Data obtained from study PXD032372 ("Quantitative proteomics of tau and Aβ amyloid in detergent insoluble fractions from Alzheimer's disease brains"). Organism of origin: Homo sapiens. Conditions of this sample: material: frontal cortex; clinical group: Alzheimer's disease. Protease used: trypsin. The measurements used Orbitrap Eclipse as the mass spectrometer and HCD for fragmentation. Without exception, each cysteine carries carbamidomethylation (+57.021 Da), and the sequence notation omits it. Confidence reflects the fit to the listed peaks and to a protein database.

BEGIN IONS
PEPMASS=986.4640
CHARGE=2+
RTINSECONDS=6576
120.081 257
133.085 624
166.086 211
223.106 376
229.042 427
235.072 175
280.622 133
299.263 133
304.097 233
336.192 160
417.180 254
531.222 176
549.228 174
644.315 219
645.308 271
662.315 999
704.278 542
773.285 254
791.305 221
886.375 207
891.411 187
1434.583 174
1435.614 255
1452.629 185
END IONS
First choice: SM(+15.99)SINLPMSCLDSIALGF (0.90)
Modified residues: oxidation on M2; Elemental formula: C84H138N20O28S3; Precursor mass error: -0.9 ppm; Explained intensity: 56%; Organism: Homo sapiens; Observed mass: 1970.913 Da; Peptide ends: one end was not made by the enzyme
Peak annotations:
- b6, 662.315
- y2, 223.106
- Imm-F, 120.081
- b13-17, 1435.614
- b4-18, 417.180
- b3-18, 304.097
- b6-18, 644.315
- y1, 166.086
- b13, 1452.629
- b5-18, 531.222
- b2, 235.072
- b5, 549.228
- b13-18, 1434.583
- y3, 336.192